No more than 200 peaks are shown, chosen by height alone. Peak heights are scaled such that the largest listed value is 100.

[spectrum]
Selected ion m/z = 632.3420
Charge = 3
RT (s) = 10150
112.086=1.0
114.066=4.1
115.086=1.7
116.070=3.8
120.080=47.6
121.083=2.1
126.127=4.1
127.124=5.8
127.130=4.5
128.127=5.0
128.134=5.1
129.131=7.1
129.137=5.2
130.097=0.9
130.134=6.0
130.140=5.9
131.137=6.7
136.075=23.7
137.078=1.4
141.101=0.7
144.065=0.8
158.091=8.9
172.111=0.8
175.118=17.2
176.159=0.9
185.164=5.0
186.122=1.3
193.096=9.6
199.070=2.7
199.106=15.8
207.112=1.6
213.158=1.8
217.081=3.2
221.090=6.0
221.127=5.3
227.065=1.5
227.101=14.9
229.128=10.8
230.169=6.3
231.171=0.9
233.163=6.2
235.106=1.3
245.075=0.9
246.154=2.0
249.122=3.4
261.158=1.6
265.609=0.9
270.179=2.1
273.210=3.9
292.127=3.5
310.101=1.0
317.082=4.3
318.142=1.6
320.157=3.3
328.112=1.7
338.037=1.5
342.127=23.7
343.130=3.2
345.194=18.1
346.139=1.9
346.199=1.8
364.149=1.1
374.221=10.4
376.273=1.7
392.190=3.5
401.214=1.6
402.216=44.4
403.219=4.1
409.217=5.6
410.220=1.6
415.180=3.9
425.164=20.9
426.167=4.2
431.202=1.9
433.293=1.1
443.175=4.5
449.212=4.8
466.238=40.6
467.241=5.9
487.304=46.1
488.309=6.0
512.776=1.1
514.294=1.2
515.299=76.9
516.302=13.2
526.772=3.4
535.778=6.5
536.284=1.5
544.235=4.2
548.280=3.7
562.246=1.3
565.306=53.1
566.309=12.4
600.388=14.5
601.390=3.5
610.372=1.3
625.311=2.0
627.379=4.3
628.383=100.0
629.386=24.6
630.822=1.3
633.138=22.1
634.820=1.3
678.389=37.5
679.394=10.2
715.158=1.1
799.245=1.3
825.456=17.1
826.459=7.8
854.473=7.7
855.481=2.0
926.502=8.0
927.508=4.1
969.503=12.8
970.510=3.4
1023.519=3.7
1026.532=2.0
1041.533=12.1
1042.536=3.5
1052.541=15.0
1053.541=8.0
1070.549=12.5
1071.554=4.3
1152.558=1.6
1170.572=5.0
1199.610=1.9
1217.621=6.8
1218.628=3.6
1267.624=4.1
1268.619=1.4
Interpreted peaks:
175.118 → y1 +R
246.154 → y2 +A
409.217 → y3 +Y
466.238 → y4 +G
565.306 → y5 +V
678.389 → y6 +I
825.456 → y7 +F
926.502 → y8 +T
1041.533 → y9 +D
1170.572 → y10 +E
1267.624 → y11 +P
345.194 → b1 +[TMT6plex]-D
402.216 → b2 +G
515.299 → b3 +L
628.383 → b4 +L
854.473 → b6 +PE
969.503 → b7 +D
1070.549 → b8 +T
1217.621 → b9 +F
158.091 → y1-NH3
229.128 → y2-NH3
392.190 → y3-NH3
449.212 → y4-NH3
548.280 → y5-NH3
1023.519 → y9-H2O
1152.558 → y10-H2O
625.311 → y11-H2O 2+
610.372 → b4-H2O
1052.541 → b8-H2O
1199.610 → b9-H2O
374.221 → a2
487.304 → a3
600.388 → a4
185.164 → internal-IV-CO
193.096 → internal-GY-CO
199.070 → internal-DT-H2O
199.106 → internal-PE-CO
207.112 → internal-YA-CO
213.158 → internal-IV
217.081 → internal-DT
221.090 → internal-GY
221.127 → internal-TF-CO
227.065 → internal-ED-H2O
227.101 → internal-PE
233.163 → internal-FI-CO
235.106 → internal-YA
245.075 → internal-ED
249.122 → internal-TF
261.158 → internal-FI
270.179 → internal-IVG
292.127 → internal-GYA
320.157 → internal-VGY
342.127 → internal-PED
346.139 → internal-DTF-H2O
364.149 → internal-DTF
443.175 → internal-PEDT
112.086 → imm(R-NH3)
120.080 → imm(F)
136.075 → imm(Y)
230.169 → whole tag
126.127 → reporter
127.124 → reporter
127.130 → reporter
128.127 → reporter
128.134 → reporter
129.131 → reporter
129.137 → reporter
130.134 → reporter
130.140 → reporter
131.137 → reporter
121.083 → imm(F) 13C
137.078 → imm(Y) 13C
231.171 → whole tag 13C
343.130 → internal-PED 13C
346.199 → b1 13C
403.219 → b2 13C
410.220 → y3 13C
467.241 → y4 13C
488.309 → a3 13C
516.302 → b3 13C
566.309 → y5 13C
601.390 → a4 13C
629.386 → b4 13C
679.394 → y6 13C
826.459 → y7 13C
855.481 → b6 13C
927.508 → y8 13C
970.510 → b7 13C
1042.536 → y9 13C
1053.541 → b8-H2O 13C
1071.554 → b8 13C
1218.628 → b9 13C
1268.619 → y11 13C
Leading candidate: [TMT6plex]-DGLLPEDTFIVGYAR
Confidence: secure
Chemical formula: C84[13C]4H136N19[15N]O26
Precursor mass error: +0.1 ppm
Matched intensity: 89%
Backbone bonds with an ion: 14 of 14
Observed mass: 1894.004 Da
Order not fixed by the main ion series: none

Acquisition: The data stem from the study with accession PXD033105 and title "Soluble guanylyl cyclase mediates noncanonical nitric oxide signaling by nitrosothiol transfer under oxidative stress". Species in the dataset: Mus musculus and Rattus norvegicus. The proteins had been digested by trypsin. The instrument in this experiment was Q Exactive HF.